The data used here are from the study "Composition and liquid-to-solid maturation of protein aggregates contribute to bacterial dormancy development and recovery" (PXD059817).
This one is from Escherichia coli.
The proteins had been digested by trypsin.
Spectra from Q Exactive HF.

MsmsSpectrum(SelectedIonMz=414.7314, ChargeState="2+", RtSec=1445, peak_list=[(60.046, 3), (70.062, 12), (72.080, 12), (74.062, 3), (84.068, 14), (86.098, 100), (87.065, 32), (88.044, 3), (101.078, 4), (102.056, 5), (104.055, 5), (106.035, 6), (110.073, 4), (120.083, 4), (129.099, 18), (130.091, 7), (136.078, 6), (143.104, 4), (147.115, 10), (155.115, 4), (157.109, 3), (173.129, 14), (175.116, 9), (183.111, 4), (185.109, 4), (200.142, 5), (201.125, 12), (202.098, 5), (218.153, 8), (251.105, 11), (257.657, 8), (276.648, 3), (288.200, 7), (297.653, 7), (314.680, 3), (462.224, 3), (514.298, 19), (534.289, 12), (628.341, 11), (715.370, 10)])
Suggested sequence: LSNPELR (95%)
Modifications: none | Molecular formula: C35H61N11O12 | Monoisotopic mass: 827.4501 Da | Precursor mass error: -2.3 ppm | Share of listed intensity explained: 50% | Bonds covered: 5 of 6 | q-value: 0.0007 | Source protein: Outer membrane protein TolC (tolC, P02930) | Order taken from the database: P4-E5
Peak labels:
imm. L/I 86.098
imm. E 102.056
y1-H2O 157.109
a2 173.129
y1 175.116
b2-H2O 183.111
b2 201.125
y4(2+) 257.657
y2 288.200
y5(2+) 314.680
y4 514.298
y5 628.341
y6 715.370